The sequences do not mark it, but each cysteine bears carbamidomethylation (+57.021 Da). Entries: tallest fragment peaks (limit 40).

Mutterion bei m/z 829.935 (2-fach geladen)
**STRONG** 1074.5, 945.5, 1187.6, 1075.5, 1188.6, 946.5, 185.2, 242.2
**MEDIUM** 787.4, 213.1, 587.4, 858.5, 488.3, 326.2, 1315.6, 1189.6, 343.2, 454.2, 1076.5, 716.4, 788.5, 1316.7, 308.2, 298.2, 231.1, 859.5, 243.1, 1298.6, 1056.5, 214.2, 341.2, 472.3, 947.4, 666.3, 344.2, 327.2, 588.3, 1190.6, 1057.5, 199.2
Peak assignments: {"y1": 185.2, "b2-18": 213.1, "b2": 231.1, "b3-18": 326.2, "b3": 344.2, "b4-18": 454.2, "b4": 472.3, "y4": 488.3, "y5": 587.4, "y5 isotope": 588.3, "y6": 716.4, "y7": 787.4, "y7 isotope": 788.5, "y8": 858.5, "y8 isotope": 859.5, "y9": 945.5, "y9 isotope": 946.5, "y10-18": 1056.5, "y10": 1074.5, "y10 isotope": 1075.5, "y11": 1187.6, "y11 isotope": 1188.6, "y12-17": 1298.6, "y12": 1315.6, "y12 isotope": 1316.7}
Likeliest peptide: ETLQLESAAEVGFVR(+10.01)
Certainty: almost certain
Source protein: DNA mismatch repair protein Msh2 (MSH2, P43246); Position in protein: 7-21; Organism: Homo sapiens; Order not fixed by the main ion series: E1-T2, G12-V14

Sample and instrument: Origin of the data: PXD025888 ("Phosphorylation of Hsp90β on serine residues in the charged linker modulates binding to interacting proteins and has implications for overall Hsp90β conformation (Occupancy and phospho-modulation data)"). Biological source: Homo sapiens. Spectrometer: Orbitrap Fusion. Fragment tolerance: 0.5 m/z.